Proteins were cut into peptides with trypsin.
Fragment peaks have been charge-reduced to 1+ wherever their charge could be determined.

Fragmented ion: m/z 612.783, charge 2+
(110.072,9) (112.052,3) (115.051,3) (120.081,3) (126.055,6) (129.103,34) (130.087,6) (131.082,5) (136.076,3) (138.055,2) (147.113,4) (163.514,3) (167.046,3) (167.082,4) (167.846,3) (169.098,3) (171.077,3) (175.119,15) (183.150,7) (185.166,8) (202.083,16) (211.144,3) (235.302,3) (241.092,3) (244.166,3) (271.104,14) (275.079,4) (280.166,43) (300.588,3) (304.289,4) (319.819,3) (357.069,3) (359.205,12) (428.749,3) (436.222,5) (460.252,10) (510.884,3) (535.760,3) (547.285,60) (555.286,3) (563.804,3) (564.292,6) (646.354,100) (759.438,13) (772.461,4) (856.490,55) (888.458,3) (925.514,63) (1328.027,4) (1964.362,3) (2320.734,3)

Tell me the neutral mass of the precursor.
1223.551 Da, found by subtracting 1.00728 from the m/z and multiplying the difference by 2.

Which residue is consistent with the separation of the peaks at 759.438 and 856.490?
Between the peaks lies a gap of 97.052, matching proline (P), for which the residue mass is 97.053.

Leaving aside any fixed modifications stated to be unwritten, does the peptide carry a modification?
Yes. Modification entry: phosphorylation on S3.

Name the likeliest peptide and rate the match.
SNS[Phospho]PIVSTPSR (99%)

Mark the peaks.
y1	175.119
internal-PI-28	183.150
b2	202.083
internal-PI	211.144
b3-98	271.104
y3	359.205
y8(2+)	428.749
y4	460.252
y5	547.285
y6	646.354
y7	759.438
y8	856.490
y9-98	925.514

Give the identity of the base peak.
You are looking at y6 at m/z 646.354, which corresponds to the last 6 residues (VSTPSR), charge 1+.

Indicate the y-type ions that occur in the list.
y1, y3, y4, y5, y6, y7 and y8.